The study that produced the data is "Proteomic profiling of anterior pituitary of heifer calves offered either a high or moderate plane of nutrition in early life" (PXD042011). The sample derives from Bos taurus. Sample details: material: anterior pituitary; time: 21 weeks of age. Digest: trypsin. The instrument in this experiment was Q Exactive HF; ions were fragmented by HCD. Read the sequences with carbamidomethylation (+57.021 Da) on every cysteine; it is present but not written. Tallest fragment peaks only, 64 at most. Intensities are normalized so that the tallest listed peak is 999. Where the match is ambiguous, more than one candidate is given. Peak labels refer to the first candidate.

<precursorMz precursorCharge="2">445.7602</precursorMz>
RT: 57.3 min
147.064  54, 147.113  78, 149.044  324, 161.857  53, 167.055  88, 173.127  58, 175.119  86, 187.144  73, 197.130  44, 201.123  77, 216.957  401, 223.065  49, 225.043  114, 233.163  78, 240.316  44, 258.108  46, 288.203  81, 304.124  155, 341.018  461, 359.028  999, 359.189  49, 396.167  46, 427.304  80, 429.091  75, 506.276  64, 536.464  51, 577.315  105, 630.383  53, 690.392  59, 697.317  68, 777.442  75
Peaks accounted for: 577.315 y5 | 175.119 y1 | 201.123 b2 | 777.442 y7 | 506.276 y4 | 690.392 y6 | 173.127 a2
Sequences that fit: {"LSLAMLSR": "very likely, 90%"}
Chemical formula: C38H71N11O11S | Precursor mass error: +0.4 ppm | Matched intensity: 13% | Bond coverage: 5 of 7 | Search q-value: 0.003 | Taxon: Bos taurus